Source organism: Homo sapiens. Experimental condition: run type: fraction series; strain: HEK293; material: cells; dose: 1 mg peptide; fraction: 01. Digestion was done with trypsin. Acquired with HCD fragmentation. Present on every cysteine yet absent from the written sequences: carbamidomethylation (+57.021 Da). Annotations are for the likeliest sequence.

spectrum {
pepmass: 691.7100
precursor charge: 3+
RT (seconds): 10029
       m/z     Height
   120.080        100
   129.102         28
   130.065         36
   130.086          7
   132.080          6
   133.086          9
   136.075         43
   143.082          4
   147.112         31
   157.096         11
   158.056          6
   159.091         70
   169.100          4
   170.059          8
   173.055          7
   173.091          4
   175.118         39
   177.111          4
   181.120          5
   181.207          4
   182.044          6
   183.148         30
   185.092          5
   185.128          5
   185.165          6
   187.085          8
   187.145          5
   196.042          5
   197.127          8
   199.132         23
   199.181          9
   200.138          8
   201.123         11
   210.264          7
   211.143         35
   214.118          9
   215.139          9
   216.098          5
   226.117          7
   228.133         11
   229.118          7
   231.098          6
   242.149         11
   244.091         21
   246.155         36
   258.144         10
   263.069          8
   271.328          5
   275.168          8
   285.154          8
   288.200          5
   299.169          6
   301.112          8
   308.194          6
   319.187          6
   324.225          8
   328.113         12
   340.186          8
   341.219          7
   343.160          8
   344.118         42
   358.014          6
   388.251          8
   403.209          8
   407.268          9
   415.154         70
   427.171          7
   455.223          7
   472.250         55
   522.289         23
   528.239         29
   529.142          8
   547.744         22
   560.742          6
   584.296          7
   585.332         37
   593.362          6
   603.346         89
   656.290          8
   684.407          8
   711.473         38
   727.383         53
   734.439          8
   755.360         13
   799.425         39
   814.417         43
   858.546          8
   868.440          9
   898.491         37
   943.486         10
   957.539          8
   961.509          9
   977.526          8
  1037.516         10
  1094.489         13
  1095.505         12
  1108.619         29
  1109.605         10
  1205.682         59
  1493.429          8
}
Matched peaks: {"y1 +R": 175.118, "y2 +A": 246.155, "y4 +PE": 472.250, "y5 +I": 585.332, "y6 +V": 684.407, "y7 +D": 799.425, "y8 +V": 898.491, "y10 +PL": 1108.619, "y11 +P": 1205.682, "y11(2+)": 603.346, "b2 +[+43.0058]-GG": 158.056, "b4 +EG": 344.118, "b5 +A": 415.154, "b6 +L": 528.239, "b7 +Q": 656.290, "b8 +V": 755.360, "b9 +L": 868.440, "y4-NH3": 455.223, "int GAL": 242.149, "int GEG": 244.091, "int LPP": 308.194, "int IPE": 340.186, "int PPLVD": 522.289}
Proposed sequence: [+43.0058]-GGEGALQVLPPLVDVIPEAR 99%
PTMs: carbamylation on the N-terminus; Elemental formula: C92H153N25O29; Error: -8.9 ppm; Matched intensity: 40%; Source protein: Intraflagellar transport protein 56 (IFT56, A0AVF1); Position in protein: 269-288